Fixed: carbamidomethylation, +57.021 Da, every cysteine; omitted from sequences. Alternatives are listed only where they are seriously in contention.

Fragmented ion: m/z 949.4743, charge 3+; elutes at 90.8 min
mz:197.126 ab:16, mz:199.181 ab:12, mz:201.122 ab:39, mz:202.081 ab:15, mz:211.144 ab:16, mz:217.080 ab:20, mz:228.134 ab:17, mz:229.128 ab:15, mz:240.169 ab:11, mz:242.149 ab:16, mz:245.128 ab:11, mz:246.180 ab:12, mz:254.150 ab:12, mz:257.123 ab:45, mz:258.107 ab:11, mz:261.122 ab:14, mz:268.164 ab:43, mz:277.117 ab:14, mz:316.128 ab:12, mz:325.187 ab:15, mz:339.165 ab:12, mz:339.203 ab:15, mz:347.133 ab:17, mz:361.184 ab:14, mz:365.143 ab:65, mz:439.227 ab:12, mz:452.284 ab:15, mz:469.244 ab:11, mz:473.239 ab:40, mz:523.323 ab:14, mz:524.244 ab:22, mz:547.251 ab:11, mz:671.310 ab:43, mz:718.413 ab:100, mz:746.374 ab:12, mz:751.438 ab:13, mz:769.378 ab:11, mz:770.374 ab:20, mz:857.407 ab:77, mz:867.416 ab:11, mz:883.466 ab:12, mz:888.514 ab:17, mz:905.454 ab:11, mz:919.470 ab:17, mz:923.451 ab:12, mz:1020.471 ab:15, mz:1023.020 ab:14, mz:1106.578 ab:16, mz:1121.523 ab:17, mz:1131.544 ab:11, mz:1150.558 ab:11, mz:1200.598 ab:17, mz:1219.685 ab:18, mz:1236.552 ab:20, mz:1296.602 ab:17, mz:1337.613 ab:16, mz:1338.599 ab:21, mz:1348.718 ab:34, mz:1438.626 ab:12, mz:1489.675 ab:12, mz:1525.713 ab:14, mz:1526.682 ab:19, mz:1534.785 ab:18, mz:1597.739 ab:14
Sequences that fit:
#1 SLPGIALALDEGLASTTDTYSVFYGER (confidence 90%)
Mods: none; Elemental formula: C127H196N30O44; Theoretical neutral mass: 2845.4022 Da; Intensity explained: 31%; Backbone bonds with an ion: 11 of 26; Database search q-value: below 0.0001; Protein match: Peptidase M20 dimerisation domain-containing protein (PHATRDRAFT_15083, B7G6X1); Protein positions: 109-135; Order not fixed by the main ion series: S1-L2, P3-S15, G25-R27
Peaks accounted for: y3 = 361.184, y4 = 524.244, y5 = 671.310, y6 = 770.374, y7 = 857.407, y8 = 1020.471, y9 = 1121.523, y10 = 1236.552, y11 = 1337.613, y12 = 1438.626, b2 = 201.122, internal-GIA = 242.149, internal-LPG = 268.164, internal-PGIA = 339.203, internal-PGIAL = 452.284, internal-PGIALA = 523.323

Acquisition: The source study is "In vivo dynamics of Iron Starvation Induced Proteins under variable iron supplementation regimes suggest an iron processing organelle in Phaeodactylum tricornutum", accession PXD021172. Derived from Phaeodactylum tricornutum. Sample conditions: material: cells. Enzyme used for proteolysis: trypsin. MS/MS acquired on Q Exactive Plus.